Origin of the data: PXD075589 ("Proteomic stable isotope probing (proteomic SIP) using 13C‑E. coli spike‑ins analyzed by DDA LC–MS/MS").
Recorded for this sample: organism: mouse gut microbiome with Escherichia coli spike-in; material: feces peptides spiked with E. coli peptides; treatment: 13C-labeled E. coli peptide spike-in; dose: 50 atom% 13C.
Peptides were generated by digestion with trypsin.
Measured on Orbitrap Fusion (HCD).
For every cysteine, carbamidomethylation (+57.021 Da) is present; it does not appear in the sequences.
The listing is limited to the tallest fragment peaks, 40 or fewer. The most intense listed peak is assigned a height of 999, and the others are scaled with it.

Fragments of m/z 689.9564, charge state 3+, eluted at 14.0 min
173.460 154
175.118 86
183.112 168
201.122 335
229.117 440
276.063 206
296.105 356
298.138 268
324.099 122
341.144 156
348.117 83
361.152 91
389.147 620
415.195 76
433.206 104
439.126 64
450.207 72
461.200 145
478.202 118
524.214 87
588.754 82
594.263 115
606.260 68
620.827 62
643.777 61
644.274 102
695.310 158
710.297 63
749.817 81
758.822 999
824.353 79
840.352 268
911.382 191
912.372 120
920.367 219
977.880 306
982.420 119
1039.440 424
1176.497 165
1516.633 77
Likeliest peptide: IDCYPDQHGASETSCTAR (confident, 99%)
Precursor error: +2.5 ppm; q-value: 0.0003; Order not fixed by the main ion series: D6-Q7, S14-A17
Assigned peaks:
y14²⁺ 758.822
b3 389.147
b2 229.117
y10 1039.440
internal-CY-CO 296.105
a2 201.122
y17²⁺ 977.880
y15²⁺ 840.352
y16²⁺ 920.367
internal-DC 276.063
y8 911.382
y11 1176.497
y6 695.310
internal-PDQ 341.144
internal-CY 324.099
y9 982.420
internal-PDQH 478.202
y5 594.263
y12-NH3²⁺ 644.274
a3 361.152
y1 175.118
y11²⁺ 588.754
y14-H2O²⁺ 749.817
y7 824.353
y14 1516.633
internal-PDQHGA 606.260
internal-DCY 439.126
y13²⁺ 710.297
y12-H2O²⁺ 643.777